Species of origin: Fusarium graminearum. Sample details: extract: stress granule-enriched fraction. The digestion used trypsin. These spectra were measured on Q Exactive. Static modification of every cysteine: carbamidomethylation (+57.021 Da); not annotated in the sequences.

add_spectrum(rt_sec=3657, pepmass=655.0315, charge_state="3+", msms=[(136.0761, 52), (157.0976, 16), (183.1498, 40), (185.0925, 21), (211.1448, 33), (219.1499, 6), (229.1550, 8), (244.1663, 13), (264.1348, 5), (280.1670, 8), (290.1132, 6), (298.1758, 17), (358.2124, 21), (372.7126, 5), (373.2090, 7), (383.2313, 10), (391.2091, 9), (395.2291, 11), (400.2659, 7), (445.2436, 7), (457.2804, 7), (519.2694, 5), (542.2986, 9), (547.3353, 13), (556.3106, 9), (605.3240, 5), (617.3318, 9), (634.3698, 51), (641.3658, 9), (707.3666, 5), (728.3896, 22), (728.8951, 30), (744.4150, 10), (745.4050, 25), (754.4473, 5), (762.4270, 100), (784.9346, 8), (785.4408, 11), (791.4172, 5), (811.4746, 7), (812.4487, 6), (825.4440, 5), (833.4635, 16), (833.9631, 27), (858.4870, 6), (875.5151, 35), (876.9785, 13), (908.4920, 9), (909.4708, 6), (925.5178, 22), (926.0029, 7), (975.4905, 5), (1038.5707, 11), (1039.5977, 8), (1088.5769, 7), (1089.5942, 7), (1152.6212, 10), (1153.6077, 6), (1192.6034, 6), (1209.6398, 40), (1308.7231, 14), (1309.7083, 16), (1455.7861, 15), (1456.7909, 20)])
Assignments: y2 244.1663, y3 400.2659, y4 547.3353, y5 634.3698, y6 762.4270, y7 875.5151, y8 1038.5707, y9 1152.6212, y10 1209.6398, y10++ 605.3240, y11 1308.7231, y12 1455.7861, y12++ 728.3896, y13++ 784.9346, y14++ 833.4635, y15++ 876.9785, b2 211.1448, b3 298.1758, b4 395.2291, b7 754.4473, b8 811.4746, b9 925.5178, b10 1088.5769, y6-H2O 744.4150, y6-NH3 745.4050, y6-H2O++ 372.7126, y6-NH3++ 373.2090, y7-NH3 858.4870, y10-NH3 1192.6034, b3-H2O 280.1670, b9-NH3 908.4920, a2 183.1498, internal-VG 157.0976, internal-PS 185.0925, internal-PIF 358.2124, internal-SFR 391.2091, internal-SPIF 445.2436, internal-PIFV 457.2804, internal-QSFR 519.2694, internal-PSPIF 542.2986, internal-PSPIFV 641.3658, imm Y 136.0761, y12++ 13C 728.8951, y13++ 13C 785.4408, y14++ 13C 833.9631, y12 13C 1456.7909
Candidate sequences:
- LPSPIFVGNYLQSFRPK: 99%
Mods: none
Formula: C94H143N23O23
Calculated monoisotopic mass: 1962.0727 Da
From protein: Uncharacterized protein (FUG_LOCUS179095, A0A2H3GNQ7)
Position in protein: 259-275
Order not fixed by the main ion series: L1-P2, P16-K17